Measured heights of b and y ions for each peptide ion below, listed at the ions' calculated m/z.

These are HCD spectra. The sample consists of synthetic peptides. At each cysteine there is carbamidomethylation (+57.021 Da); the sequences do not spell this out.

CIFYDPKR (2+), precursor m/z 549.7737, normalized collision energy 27
175.119 163 y(1)
274.122 331 b(2)
400.267 303 y(3)
413.216 70 y(6)++
515.294 95 y(4)
678.357 211 y(5)
825.425 999 y(6)

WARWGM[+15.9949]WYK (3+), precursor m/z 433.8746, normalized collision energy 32
147.113 999 y(1)
310.176 648 y(2)
322.149 171 y(4)++
402.684 60 b(6)++
414.225 57 b(3)
496.255 229 y(3)
521.750 116 y(7)++
557.269 942 y(8)++
577.255 43 b(8)++
643.291 34 y(4)
657.326 46 b(5)
700.312 41 y(5)
804.361 328 b(6)
886.392 67 y(6)

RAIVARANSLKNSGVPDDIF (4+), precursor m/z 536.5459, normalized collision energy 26
166.086 778 y(1)
279.170 15 y(2)
426.762 4 b(8)++
461.272 3 b(13)+++
470.278 6 b(9)++
480.279 6 b(14)+++
513.302 118 b(15)+++
526.820 41 b(10)++
545.653 10 b(16)+++
583.995 57 b(17)+++
590.867 21 b(11)++
606.277 14 y(5)
622.338 999 b(18)+++
647.889 16 b(12)++
660.032 375 b(19)+++
691.405 5 b(13)++
719.916 9 b(14)++
769.450 100 b(15)++
875.490 5 b(17)++
933.003 20 b(18)++

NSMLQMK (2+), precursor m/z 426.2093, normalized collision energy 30
147.113 243 y(1)
202.082 230 b(2)
278.153 513 y(2)
325.672 24 y(5)++
333.123 93 b(3)
369.188 10 y(6)++
406.212 288 y(3)
446.207 14 b(4)
519.296 999 y(4)
650.336 530 y(5)
737.368 365 y(6)

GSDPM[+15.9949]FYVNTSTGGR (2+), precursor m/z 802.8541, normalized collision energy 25
175.119 5 y(1)
232.140 8 y(2)
260.088 7 b(3)
289.162 31 y(3)
357.140 12 b(4)
390.210 26 y(4)
477.242 48 y(5)
504.176 45 b(5)
578.289 50 y(6)
624.788 12 y(11)++
651.244 81 b(6)
673.314 999 y(12)++
692.332 203 y(7)
730.827 78 y(13)++
791.401 218 y(8)
814.308 81 b(7)
913.376 60 b(8)
954.464 231 y(9)
1027.419 9 b(9)
1101.532 175 y(10)
1128.467 10 b(10)
1215.499 3 b(11)
1248.568 30 y(11)
1345.620 30 y(12)

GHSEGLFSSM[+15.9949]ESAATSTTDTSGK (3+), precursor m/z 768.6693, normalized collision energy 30
147.113 51 y(1)
195.088 275 b(2)
204.134 156 y(2)
282.120 49 b(3)
291.166 251 y(3)
364.672 42 b(7)++
392.214 280 y(4)
411.162 89 b(4)
507.241 181 y(5)
581.268 361 b(6)
608.289 226 y(6)
633.259 47 b(12)++
709.336 422 y(7)
728.336 445 b(7)
796.368 815 y(8)
815.368 270 b(8)
897.416 824 y(9)
902.400 226 b(9)
968.453 999 y(10)
1039.490 422 y(11)
1049.436 88 b(10)
1126.522 332 y(12)
1178.478 62 b(11)
1255.565 83 y(13)

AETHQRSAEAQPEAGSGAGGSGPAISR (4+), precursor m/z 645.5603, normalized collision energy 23
175.119 25 y(1)
262.151 295 y(2)
272.166 321 y(5)++
300.677 202 y(6)++
302.135 9 b(3)
344.193 108 y(7)++
372.704 102 y(8)++
375.235 82 y(3)
401.214 220 y(9)++
403.858 10 b(11)+++
436.209 13 b(12)+++
436.733 102 y(10)++
439.194 14 b(4)
441.215 12 b(8)++
446.272 67 y(4)
465.244 102 y(11)++
479.224 82 b(13)+++
502.903 139 b(14)+++
505.736 33 b(9)++
508.760 50 y(12)++
521.910 168 b(15)+++
537.270 46 y(13)++
541.255 59 b(10)++
543.325 709 y(5)
550.920 80 b(16)+++
569.928 112 b(17)+++
572.789 33 y(14)++
593.607 282 b(18)+++
600.346 763 y(6)
605.284 789 b(11)++
612.614 269 b(19)+++
631.621 181 b(20)+++
637.310 89 y(15)++
653.810 29 b(12)++
660.632 114 b(21)+++
679.639 65 b(22)+++
685.837 48 y(16)++
687.378 369 y(7)
711.990 30 b(23)+++
718.332 360 b(13)++
723.353 12 b(6)
735.669 34 b(24)+++
744.400 448 y(8)
753.850 342 b(14)++
773.363 84 b(25)+++
782.361 316 b(15)++
801.421 990 y(9)
825.877 245 b(16)++
854.388 999 b(17)++
872.458 110 y(10)
881.422 72 b(8)
889.906 520 b(18)++
918.417 195 b(19)++
929.480 81 y(11)
946.928 165 b(20)++
990.444 79 b(21)++
1010.465 65 b(9)
1016.512 15 y(12)
1018.954 134 b(22)++
1073.533 18 y(13)
1081.502 31 b(10)
1102.999 51 b(24)++
1144.571 15 y(14)
1209.561 166 b(11)

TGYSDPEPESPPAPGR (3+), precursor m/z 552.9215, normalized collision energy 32
159.076 215 b(2)
165.100 15 y(3)++
175.119 259 y(1)
232.140 45 y(2)
249.145 55 y(5)++
297.672 519 y(6)++
322.140 78 b(3)
329.193 440 y(3)
400.230 126 y(4)
454.235 43 y(9)++
497.283 999 y(5)
524.199 80 b(5)
567.283 39 y(11)++
594.336 365 y(6)
621.251 27 b(6)
668.312 64 y(13)++
681.368 90 y(7)
749.844 45 y(14)++
750.294 101 b(7)
778.355 64 y(15)++
907.463 151 y(9)
1063.422 83 b(10)

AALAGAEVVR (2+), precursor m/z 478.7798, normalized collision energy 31
143.081 156 b(2)
175.119 66 y(1)
256.166 397 b(3)
274.187 27 y(2)
287.171 4 y(5)++
315.682 4 y(6)++
327.203 46 b(4)
351.201 17 y(7)++
373.256 71 y(3)
384.224 11 b(5)
407.743 33 y(8)++
443.261 2 y(9)++
455.261 3 b(6)
502.298 102 y(4)
573.336 106 y(5)
584.304 2 b(7)
630.357 999 y(6)
683.372 7 b(8)
701.394 857 y(7)
814.478 163 y(8)
885.515 11 y(9)

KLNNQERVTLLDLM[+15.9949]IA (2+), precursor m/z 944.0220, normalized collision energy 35
203.139 81 y(2)
242.186 41 b(2)
350.174 72 y(3)
356.229 20 b(3)
463.258 21 y(4)
491.775 15 b(8)++
542.299 86 b(9)++
598.331 22 b(5)
598.841 154 b(10)++
655.383 135 b(11)++
712.896 999 b(12)++
727.373 19 b(6)
769.438 264 b(13)++
842.956 109 b(14)++
883.474 41 b(7)
982.543 40 b(8)
1083.591 38 b(9)
1196.675 45 b(10)
1309.759 61 b(11)
1424.786 148 b(12)

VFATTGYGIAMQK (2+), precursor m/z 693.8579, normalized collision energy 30
147.113 158 y(1)
247.144 999 b(2)
275.171 160 y(2)
318.181 276 b(3)
406.212 235 y(3)
419.229 35 b(4)
477.249 374 y(4)
590.333 43 y(5)
647.354 373 y(6)
810.418 304 y(7)
867.439 725 y(8)
968.487 616 y(9)
1069.535 539 y(10)
1140.572 859 y(11)
1287.640 61 y(12)

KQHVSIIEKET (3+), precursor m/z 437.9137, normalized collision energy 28
120.066 494 y(1)
197.614 55 b(3)++
247.148 152 b(4)++
257.161 36 b(2)
290.664 597 b(5)++
310.169 190 y(5)++
347.206 253 b(6)++
366.711 80 y(6)++
377.203 659 y(3)
394.220 978 b(3)
403.748 125 b(7)++
468.269 129 b(8)++
493.288 156 b(4)
506.246 733 y(4)
528.290 58 y(9)++
580.320 376 b(5)
596.838 152 b(10)++
619.330 999 y(5)
693.404 341 b(6)
732.414 197 y(6)
806.488 73 b(7)
819.446 301 y(7)
935.531 65 b(8)

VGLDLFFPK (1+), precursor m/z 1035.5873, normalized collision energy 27
147.113 60 y(1)
244.166 336 y(2)
385.208 232 b(4)
391.234 887 y(3)
498.292 169 b(5)
538.302 431 y(4)
645.361 591 b(6)
651.386 509 y(5)
766.413 81 y(6)
792.429 999 b(7)
879.497 34 y(7)
889.482 48 b(8)
936.519 43 y(8)

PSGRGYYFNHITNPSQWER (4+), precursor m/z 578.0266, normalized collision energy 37
175.119 568 y(1)
185.092 95 b(2)
304.162 185 y(2)
309.653 28 y(4)++
391.185 80 b(7)++
393.849 105 b(10)+++
398.215 55 b(4)
401.696 97 y(6)++
464.719 79 b(8)++
465.226 59 b(12)+++
490.241 689 y(3)
503.241 87 b(13)+++
521.741 253 b(9)++
590.270 917 b(10)++
618.299 999 y(4)
646.812 171 b(11)++
697.336 202 b(12)++
705.331 508 y(5)
754.357 331 b(13)++
781.363 175 b(7)
802.384 512 y(6)
910.429 27 b(16)++
916.427 158 y(7)
928.431 221 b(8)
1017.475 375 y(8)
1042.474 784 b(9)
1130.559 55 y(9)
1179.533 121 b(10)